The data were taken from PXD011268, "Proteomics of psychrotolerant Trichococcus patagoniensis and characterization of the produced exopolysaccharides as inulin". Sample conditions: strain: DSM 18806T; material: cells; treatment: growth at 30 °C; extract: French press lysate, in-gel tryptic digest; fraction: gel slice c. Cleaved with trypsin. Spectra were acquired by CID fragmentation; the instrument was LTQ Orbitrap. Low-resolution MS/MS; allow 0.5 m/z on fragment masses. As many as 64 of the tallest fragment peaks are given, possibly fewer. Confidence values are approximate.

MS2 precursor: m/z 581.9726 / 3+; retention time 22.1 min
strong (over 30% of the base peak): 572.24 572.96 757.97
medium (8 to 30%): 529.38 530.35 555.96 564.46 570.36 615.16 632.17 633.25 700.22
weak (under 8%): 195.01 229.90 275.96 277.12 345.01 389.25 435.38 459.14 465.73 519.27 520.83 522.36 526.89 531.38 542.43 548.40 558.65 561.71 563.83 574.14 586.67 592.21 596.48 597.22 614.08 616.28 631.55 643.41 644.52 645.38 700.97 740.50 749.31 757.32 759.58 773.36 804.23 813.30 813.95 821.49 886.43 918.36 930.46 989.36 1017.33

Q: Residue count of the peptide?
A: Number of residues: 15.

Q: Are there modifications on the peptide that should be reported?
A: Negative.

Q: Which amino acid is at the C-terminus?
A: Lysine [K].

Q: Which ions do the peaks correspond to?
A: 930.46 [y(8)] | 643.41 [y(11) 2+ +LNQ] | 700.22 [y(12) 2+ +N] | 757.97 [y(13) 2+ +D] | 548.40 [y(14) 3+ +Q] | 572.24 [b(5)]

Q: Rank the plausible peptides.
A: TQDNLNQPIKNSFPK (very strong)

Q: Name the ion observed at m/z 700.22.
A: Ion y(12) 2+ is the peak at m/z 700.22: the last 12 residues (NLNQPIKNSFPK), charge 2+.

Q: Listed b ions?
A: b5.

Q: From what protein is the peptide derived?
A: BglG family transcriptional antiterminator (C8U37_10494, A0A2T5INR0), residues 221 to 235.